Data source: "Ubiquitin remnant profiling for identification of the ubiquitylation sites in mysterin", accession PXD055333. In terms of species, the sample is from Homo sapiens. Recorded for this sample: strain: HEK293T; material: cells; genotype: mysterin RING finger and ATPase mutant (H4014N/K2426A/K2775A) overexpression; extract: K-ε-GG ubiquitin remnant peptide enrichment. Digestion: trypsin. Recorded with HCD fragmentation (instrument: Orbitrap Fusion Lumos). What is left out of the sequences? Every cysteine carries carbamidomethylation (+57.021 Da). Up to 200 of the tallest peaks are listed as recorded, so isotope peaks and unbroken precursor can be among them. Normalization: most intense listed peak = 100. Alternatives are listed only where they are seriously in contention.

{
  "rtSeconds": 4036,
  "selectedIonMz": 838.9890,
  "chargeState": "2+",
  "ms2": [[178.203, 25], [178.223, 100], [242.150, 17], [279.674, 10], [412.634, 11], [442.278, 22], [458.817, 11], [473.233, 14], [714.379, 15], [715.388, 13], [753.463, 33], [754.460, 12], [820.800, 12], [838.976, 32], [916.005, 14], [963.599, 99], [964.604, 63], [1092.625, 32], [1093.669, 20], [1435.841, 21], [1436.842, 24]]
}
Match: IQTK(gg)EPLPTLPLGR
Match confidence: 90%
Monoisotopic mass: 1675.9621 Da; Bonds covered: 4 of 13; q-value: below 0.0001; Order not fixed by the main ion series: I1-Q2, T3-E5, P6-L7, P8-L10, P11-R14
Ions assigned:
y4	442.28
y7	753.46
y9	963.60
y12	1435.84
b2	242.15
b5	714.38
internal TK(gg)E	473.23
b5 iso1	715.39
y7 iso1	754.46
y9 iso1	964.60
y12 iso1	1436.84